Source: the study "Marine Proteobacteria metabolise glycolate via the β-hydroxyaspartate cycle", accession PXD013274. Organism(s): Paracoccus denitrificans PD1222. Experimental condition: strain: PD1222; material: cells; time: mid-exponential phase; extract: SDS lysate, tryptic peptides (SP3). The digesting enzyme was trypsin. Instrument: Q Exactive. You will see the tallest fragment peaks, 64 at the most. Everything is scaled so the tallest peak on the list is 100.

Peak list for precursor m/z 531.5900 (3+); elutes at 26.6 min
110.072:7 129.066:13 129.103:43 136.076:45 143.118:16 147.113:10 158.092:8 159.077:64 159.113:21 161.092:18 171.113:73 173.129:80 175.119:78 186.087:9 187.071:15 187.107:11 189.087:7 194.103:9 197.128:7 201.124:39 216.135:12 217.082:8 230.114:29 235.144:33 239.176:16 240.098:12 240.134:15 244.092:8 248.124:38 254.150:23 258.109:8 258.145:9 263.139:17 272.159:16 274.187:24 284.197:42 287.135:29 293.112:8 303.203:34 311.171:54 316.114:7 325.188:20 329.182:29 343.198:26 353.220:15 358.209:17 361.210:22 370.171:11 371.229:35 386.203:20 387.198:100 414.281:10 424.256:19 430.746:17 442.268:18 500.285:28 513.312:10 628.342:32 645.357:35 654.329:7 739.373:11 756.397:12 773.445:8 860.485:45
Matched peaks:
136.076	immonium Y
158.092	y1-NH3
175.119	y1
194.103	y3++
235.144	a2
263.139	b2
370.171	y3-NH3
387.198	y3
500.285	y4
628.342	y5
739.373	y6-NH3
756.397	y6
Peptide: VYEQDTTQQIPDR
P(correct): 0.99
Modified residues: none
Precursor error: +0.2 ppm
Matched intensity: 25%
Backbone bonds with an ion: 6 of 12
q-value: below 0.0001
Protein match: Anti-sigma factor NepR domain-containing protein (Pden_2821, A1B5W1)
Protein's organism: Paracoccus denitrificans